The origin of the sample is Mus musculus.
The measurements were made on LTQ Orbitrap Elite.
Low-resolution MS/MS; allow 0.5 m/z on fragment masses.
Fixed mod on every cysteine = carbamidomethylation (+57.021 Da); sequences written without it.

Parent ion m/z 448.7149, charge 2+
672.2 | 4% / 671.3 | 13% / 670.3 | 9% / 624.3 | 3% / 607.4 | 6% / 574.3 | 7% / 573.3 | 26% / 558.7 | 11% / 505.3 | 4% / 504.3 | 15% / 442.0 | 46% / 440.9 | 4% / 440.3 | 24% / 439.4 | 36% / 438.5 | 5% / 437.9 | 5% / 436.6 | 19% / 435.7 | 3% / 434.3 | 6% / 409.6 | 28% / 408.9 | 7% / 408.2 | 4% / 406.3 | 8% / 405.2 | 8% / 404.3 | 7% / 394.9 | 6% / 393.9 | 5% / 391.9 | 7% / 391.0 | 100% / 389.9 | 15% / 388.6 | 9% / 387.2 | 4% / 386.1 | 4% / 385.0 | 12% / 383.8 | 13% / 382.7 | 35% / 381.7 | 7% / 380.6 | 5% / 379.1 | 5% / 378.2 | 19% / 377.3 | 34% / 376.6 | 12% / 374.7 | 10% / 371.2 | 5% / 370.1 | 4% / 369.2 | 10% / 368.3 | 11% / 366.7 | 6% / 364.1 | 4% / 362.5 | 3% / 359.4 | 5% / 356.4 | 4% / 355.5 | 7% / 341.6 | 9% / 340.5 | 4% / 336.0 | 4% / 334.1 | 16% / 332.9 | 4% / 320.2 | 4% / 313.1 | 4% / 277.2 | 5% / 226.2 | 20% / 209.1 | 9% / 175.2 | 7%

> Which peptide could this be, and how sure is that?
KPS[Phospho]LSER
Estimated probability: 0.98

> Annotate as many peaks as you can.
y1 +R at 175.2, y3 +SE at 391.0, y4 +L at 504.3, y5 +S[Phospho] at 671.3, b2 +KP at 226.2, y5-H3PO4 at 573.3, y6-H3PO4 at 670.3, b2-NH3 at 209.1, b4-H3PO4 at 408.2, b6-H3PO4 at 624.3, precursor-H2O^2 at 439.4, y3 iso1 at 391.9, y4 iso1 at 505.3, y5-H3PO4 iso1 at 574.3, y5 iso1 at 672.2

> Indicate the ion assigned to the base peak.
The peak at m/z 391.0 is y3: the last 3 residues (SER), charge 1+.